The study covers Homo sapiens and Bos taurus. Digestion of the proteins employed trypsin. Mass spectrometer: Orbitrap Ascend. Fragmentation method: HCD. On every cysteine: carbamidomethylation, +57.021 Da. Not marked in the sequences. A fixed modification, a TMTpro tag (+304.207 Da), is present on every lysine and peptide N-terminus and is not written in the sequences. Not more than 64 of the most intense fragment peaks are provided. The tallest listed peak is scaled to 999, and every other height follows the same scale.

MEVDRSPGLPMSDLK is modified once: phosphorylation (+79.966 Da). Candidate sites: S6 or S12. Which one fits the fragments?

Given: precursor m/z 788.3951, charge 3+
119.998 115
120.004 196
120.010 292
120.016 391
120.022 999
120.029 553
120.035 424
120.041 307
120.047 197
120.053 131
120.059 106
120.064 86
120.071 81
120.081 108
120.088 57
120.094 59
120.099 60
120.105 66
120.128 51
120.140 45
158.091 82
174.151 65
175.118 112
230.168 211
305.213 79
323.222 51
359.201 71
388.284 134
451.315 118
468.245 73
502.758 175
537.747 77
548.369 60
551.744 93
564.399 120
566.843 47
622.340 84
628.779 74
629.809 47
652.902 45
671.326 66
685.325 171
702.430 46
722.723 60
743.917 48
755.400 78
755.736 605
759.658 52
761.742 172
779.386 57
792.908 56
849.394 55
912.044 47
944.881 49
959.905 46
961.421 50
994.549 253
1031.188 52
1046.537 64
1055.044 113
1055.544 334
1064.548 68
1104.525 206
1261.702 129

b9(2+) at 685.325, y6 at 994.549 and y9 at 1261.702 can be matched with the modification on S6, but not with it on S12. With the modification at S6, the peptide reads MEVDRS(+79.97)PGLPMSDLK.

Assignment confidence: 99%
Assignments:
m/z 451.315: y1
m/z 564.399: y2
m/z 994.549: y6
m/z 1261.702: y9
m/z 792.908: y11(2+)
m/z 779.386: b4
m/z 468.245: b5(2+)
m/z 551.744: b6(2+)
m/z 628.779: b8(2+)
m/z 685.325: b9(2+)
m/z 743.917: y11-H3PO4(2+)
m/z 502.758: b6-H3PO4(2+)
m/z 755.736: precursor-H3PO4(3+)
m/z 305.213: whole tag